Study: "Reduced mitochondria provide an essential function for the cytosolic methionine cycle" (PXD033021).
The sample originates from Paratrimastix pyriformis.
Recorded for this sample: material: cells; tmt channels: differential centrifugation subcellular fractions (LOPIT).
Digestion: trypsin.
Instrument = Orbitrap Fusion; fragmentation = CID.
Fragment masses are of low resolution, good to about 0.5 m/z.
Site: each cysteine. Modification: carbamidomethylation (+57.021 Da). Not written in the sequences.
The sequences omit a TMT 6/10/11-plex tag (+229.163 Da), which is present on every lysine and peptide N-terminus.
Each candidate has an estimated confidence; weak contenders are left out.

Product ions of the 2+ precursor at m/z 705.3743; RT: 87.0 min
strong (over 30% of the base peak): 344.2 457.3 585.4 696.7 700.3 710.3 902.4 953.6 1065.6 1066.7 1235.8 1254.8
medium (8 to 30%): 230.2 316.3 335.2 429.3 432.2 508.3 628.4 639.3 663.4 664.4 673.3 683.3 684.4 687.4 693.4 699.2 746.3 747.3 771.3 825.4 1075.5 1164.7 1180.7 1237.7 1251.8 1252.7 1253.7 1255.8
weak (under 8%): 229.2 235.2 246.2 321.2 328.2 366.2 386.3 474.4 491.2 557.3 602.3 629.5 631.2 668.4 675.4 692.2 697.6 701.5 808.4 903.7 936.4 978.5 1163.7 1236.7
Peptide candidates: {"NLQDAMYVAR": "99%"}
Formula: C58[13C]4H101N16[15N]O18S; Theoretical neutral mass: 1408.7336 Da; Backbone bonds with an ion: 9 of 9; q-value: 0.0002; Protein: T-complex protein 1 subunit gamma (PAPYR_254, A0ABQ8UV95); Residues: 401-410; Precursor neutral mass: 1408.734 Da
Assigned peaks: 246.2 y2, 508.3 y4, 639.3 y5, 710.3 y6, 825.4 y7, 953.6 y8, 1066.7 y9, 344.2 b1, 457.3 b2, 585.4 b3, 700.3 b4, 771.3 b5, 902.4 b6, 1065.6 b7, 1164.7 b8, 1235.8 b9, 229.2 y2-NH3, 328.2 y3-NH3, 491.2 y4-NH3, 693.4 y6-NH3, 808.4 y7-NH3, 936.4 y8-NH3, 683.3 b4-NH3, 316.3 a1, 429.3 a2, 557.3 a3, 696.7 precursor-H2O++, 684.4 b4-NH3 iso1, 701.5 b4 iso1, 1236.7 b9 iso1